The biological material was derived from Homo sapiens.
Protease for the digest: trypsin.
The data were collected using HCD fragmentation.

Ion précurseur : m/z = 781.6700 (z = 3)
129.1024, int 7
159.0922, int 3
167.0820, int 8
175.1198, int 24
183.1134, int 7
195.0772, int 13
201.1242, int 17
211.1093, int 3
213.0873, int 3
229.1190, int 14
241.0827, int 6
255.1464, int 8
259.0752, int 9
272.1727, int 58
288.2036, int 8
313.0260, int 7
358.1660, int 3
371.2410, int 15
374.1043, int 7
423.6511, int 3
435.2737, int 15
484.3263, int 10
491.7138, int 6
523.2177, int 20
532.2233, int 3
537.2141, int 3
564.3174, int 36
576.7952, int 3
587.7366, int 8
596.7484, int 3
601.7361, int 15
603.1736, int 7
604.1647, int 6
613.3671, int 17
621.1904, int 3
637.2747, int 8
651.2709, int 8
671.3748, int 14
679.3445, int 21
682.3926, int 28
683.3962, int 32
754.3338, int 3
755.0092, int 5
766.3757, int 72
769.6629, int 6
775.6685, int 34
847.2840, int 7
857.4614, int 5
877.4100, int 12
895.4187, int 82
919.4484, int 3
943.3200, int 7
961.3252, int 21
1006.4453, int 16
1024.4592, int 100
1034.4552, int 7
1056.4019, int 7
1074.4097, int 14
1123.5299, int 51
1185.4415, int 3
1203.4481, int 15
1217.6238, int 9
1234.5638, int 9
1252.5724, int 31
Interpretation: QM[Oxidation]DDDKDGGIEVEESDEFIR
Estimated probability: 99%
Other possibilities: none close
Mods: oxidation on M2
Bond coverage: 12 of 19
From protein: Stromal interaction molecule 2 (STIM2, Q9P246)
Protein's organism: Homo sapiens
Annotation:
m/z 175.1198: y1
m/z 288.2036: y2
m/z 435.2737: y3
m/z 564.3174: y4
m/z 679.3445: y5
m/z 766.3757: y6
m/z 895.4187: y7
m/z 1024.4592: y8
m/z 1123.5299: y9
m/z 1252.5724: y10
m/z 1034.4552: y18^2
m/z 621.1904: b5
m/z 877.4100: y7-H2O
m/z 1006.4453: y8-H2O
m/z 1234.5638: y10-H2O
m/z 259.0752: b2-NH3
m/z 374.1043: b3-NH3
m/z 603.1736: b5-H2O
m/z 847.2840: b7-NH3
m/z 423.6511: b7-H2O^2
m/z 961.3252: b9-NH3
m/z 1074.4097: b10-NH3
m/z 537.2141: b10-H2O^2
m/z 1203.4481: b11-NH3
m/z 601.7361: b11-H2O^2
m/z 651.2709: b12-H2O^2
m/z 775.6685: p-H2O^3
m/z 201.1242: EV-CO internal
m/z 211.1093: EV-H2O internal
m/z 229.1190: EV internal